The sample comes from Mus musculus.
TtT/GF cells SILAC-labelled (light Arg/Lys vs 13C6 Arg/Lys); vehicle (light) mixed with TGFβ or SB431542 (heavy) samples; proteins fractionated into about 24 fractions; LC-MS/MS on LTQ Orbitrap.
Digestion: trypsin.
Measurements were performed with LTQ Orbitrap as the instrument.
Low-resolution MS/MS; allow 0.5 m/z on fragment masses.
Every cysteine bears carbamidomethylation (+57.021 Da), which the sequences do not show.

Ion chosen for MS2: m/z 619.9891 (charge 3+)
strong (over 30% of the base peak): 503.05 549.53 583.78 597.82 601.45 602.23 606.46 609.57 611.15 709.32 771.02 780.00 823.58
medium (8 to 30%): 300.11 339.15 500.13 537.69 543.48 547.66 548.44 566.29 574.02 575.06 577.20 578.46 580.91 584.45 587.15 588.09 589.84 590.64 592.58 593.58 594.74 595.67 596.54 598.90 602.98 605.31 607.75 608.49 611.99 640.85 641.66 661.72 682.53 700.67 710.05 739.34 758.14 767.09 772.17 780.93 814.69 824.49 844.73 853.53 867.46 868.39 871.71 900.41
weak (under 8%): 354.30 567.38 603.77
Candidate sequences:
* VLLDHGAGINTHSNEFK[Label:13C(6)] (very strong)
Molecular formula: C75[13C]6H126N24O26; Calculated monoisotopic mass: 1856.9476 Da; Share of listed intensity explained: 27%; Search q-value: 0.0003; Measured neutral mass: 1856.945 Da; Residues whose order the peaks leave open: V1-L2, G6-N10, T11-E15
Fragment ions:
b15²⁺: 780.00
y15²⁺: 823.58
y15³⁺: 549.53
b15-H2O²⁺: 771.02
y13²⁺: 709.32
y14²⁺: 767.09
b16²⁺: 853.53
y2: 300.11
y4 or y15-H2O³⁺: 543.48
y7: 868.39
y12²⁺: 640.85
b5: 578.46